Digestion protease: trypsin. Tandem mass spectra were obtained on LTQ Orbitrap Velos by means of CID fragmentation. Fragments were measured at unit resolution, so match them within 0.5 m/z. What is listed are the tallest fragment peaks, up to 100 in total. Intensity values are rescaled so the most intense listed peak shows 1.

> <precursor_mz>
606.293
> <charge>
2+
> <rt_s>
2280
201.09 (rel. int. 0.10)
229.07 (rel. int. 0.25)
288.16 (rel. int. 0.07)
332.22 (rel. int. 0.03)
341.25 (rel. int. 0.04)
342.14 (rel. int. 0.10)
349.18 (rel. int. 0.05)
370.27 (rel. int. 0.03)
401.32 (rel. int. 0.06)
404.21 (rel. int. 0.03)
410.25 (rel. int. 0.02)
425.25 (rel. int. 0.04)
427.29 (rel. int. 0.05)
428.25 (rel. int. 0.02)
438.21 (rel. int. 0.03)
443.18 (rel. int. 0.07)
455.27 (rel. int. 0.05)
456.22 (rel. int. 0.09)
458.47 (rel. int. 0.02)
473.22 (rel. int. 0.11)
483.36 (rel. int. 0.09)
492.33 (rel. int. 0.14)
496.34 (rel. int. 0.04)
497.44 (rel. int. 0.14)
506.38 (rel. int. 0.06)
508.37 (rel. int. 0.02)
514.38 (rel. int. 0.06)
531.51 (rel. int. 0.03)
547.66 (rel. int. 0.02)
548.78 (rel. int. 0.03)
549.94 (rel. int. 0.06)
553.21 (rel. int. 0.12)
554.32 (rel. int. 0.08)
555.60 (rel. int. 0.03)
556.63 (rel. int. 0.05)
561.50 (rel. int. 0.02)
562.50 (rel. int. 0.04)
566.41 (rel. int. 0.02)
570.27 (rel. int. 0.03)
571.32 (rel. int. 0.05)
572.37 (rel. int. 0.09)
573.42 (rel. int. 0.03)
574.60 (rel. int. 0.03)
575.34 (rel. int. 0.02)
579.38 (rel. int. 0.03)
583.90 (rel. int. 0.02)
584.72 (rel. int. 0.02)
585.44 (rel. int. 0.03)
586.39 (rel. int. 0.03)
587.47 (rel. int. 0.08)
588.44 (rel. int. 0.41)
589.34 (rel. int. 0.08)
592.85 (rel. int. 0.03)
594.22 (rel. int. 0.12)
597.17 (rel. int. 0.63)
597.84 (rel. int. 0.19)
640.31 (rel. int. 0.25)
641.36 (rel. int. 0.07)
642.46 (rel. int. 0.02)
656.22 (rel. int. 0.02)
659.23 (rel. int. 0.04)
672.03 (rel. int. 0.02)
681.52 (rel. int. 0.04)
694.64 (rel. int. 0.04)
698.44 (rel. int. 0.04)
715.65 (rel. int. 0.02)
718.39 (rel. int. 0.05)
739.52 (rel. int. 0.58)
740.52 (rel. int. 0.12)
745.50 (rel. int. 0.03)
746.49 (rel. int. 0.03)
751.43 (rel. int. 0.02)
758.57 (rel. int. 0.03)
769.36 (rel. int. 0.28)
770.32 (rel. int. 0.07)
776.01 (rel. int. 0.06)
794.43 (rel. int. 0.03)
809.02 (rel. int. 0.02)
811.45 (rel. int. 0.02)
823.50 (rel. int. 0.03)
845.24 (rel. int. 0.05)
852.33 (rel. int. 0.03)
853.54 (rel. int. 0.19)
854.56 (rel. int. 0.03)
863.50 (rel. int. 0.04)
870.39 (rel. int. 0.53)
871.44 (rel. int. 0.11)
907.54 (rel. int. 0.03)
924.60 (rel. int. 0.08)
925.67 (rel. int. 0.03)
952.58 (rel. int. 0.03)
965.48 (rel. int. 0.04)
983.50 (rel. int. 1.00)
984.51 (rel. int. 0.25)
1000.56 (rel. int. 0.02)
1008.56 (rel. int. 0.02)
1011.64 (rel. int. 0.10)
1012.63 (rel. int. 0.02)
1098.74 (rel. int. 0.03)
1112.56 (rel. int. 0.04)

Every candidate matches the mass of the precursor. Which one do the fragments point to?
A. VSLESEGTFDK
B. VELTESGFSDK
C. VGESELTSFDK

VELTESGFSDK, listed as B.

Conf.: 99%
Fragment annotation:
983.50	y9
597.17	p-H2O 2+
870.39	y8
769.36	y7
640.31	y6
984.51	y9 13C
229.07	b2
492.33	y9 2+
553.21	y5
871.44	y8 13C
342.14	b3
201.09	a2
572.37	b5
483.36	y9-H2O 2+
443.18	b4
770.32	y7 13C
349.18	y3
1112.56	y10
965.48	y9-H2O
496.34	y4
425.25	b4-H2O
863.50	b8
698.44	b7-H2O
573.42	b5 13C
751.43	y7-H2O